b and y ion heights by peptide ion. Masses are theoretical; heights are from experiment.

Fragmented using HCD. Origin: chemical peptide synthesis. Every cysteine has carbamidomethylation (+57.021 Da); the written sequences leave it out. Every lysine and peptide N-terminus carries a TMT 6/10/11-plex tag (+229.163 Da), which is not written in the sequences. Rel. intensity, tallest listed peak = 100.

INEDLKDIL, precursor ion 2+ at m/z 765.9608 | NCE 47
[343.254]=48 "b1", [457.297]=27 "b2"
[473.295]=9 "y6^2", [586.358]=30 "b6^2"
[643.871]=18 "b7^2", [701.367]=100 "b4"
[717.471]=15 "y4", [814.451]=15 "b5"
[830.555]=9 "y5", [1074.624]=3 "y7"
[1188.667]=3 "y8"

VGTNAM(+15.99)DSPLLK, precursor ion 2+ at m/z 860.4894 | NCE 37
[329.239]=52 "b1", [376.276]=100 "y1"
[386.260]=23 "b2", [487.308]=23 "b3"
[489.360]=48 "y2", [601.351]=40 "b4"
[602.444]=6 "y3", [672.388]=32 "b5"
[699.497]=75 "y4", [786.529]=88 "y5"
[901.556]=18 "y6", [934.450]=12 "b7"
[1021.482]=6 "b8", [1048.591]=1 "y7"
[1119.628]=1 "y8", [1231.619]=3 "b10"
[1233.671]=1 "y9", [1344.703]=2 "b11"
[1391.740]=2 "y11"

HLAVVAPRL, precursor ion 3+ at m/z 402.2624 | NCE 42
[184.118]=8 "b1^2", [240.660]=6 "b2^2"
[276.179]=3 "b3^2", [288.203]=2 "y2"
[367.229]=100 "b1", [385.256]=12 "y3"
[456.293]=13 "y4", [480.313]=21 "b2"
[551.350]=14 "b3", [555.361]=12 "y5"
[650.419]=1 "b4", [654.430]=4 "y6"
[725.467]=1 "y7"

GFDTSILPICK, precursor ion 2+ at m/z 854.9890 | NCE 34
[287.192]=11 "b1", [376.276]=25 "y1"
[434.260]=9 "b2", [536.306]=31 "y2"
[549.287]=68 "b3", [649.390]=3 "y3"
[650.335]=11 "b4", [737.367]=26 "b5"
[746.443]=100 "y4", [850.451]=40 "b6"
[859.527]=27 "y5", [963.535]=42 "b7"
[972.611]=5 "y6", [1059.643]=5 "y7"
[1160.691]=15 "y8", [1173.672]=5 "b9"
[1275.718]=3 "y9", [1333.702]=1 "b10"

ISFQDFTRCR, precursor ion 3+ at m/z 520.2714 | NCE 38
[175.119]=13 "y1", [246.129]=2 "y3^2"
[296.653]=3 "y4^2", [335.150]=10 "y2"
[343.254]=17 "b1", [370.187]=100 "y5^2"
[427.701]=4 "y6^2", [430.286]=42 "b2"
[491.730]=3 "y7^2", [565.264]=4 "y8^2"
[577.355]=24 "b3", [592.298]=2 "y4"
[608.780]=19 "y9^2", [612.832]=4 "b8^2"
[705.413]=6 "b4", [739.367]=4 "y5"
[820.440]=33 "b5", [854.394]=2 "y6"

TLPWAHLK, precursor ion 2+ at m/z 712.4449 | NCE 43
[331.218]=100 "b1", [349.232]=4 "y4^2"
[376.276]=67 "y1", [444.302]=58 "b2"
[468.269]=3 "b6^2", [489.360]=50 "y2"
[490.798]=3 "y6^2", [541.355]=4 "b3"
[626.419]=38 "y3", [697.456]=22 "y4"
[727.434]=17 "b4", [798.471]=16 "b5"
[883.535]=8 "y5", [935.530]=8 "b6"
[980.588]=20 "y6", [1093.672]=4 "y7"

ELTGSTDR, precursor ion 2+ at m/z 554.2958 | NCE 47
[175.119]=100 "y1", [290.146]=6 "y2"
[359.213]=49 "b1", [391.194]=4 "y3"
[472.297]=21 "b2", [478.226]=4 "y4"
[535.247]=7 "y5", [573.345]=14 "b3"
[630.366]=20 "b4", [636.295]=9 "y6"
[717.398]=9 "b5", [749.379]=11 "y7"
[933.473]=7 "b7"

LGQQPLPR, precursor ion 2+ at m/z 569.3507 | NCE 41
[175.119]=24 "y1", [272.172]=29 "y2"
[343.254]=21 "b1", [385.256]=2 "y3"
[400.276]=16 "b2", [482.309]=27 "y4"
[528.334]=55 "b3", [610.367]=5 "y5"
[656.393]=100 "b4", [738.426]=4 "y6"
[753.446]=8 "b5", [795.447]=36 "y7"
[866.530]=14 "b6"